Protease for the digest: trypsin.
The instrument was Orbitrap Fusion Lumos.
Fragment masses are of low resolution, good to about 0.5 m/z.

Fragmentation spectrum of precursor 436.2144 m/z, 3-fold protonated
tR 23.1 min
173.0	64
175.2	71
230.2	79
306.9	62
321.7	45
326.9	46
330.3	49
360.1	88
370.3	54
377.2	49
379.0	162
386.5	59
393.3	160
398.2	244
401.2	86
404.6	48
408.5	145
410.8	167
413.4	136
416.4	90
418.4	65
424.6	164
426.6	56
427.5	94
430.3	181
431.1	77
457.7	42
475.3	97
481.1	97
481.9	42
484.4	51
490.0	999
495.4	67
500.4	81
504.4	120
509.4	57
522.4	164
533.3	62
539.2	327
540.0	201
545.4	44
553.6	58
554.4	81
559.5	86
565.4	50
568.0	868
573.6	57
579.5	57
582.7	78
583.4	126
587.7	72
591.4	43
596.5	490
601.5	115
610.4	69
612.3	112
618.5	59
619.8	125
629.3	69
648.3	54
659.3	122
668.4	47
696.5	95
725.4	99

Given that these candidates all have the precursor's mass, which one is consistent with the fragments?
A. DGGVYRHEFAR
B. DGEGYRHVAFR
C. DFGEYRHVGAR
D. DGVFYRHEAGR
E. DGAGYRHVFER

The peptide is DGGVYRHEFAR (A). Per candidate, the matched b and y ions number 14 for A, 10 for B, 5 for C, 6 for D and 6 for E.

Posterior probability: 99%
Fragment matches:
ion	m/z
y1 +R	175.2
y3 +FA	393.3
y4 +E	522.4
y5 +H	659.3
y5²⁺	330.3
y6²⁺ +R	408.5
y7²⁺ +Y	490.0
y8²⁺ +V	539.2
y8³⁺	360.1
y9²⁺ +G	568.0
y9³⁺	379.0
y10²⁺ +G	596.5
y10³⁺	398.2
b2 +DG	173.0
b3 +G	230.2
b6 +VYR	648.3
precursor-H2O³⁺	430.3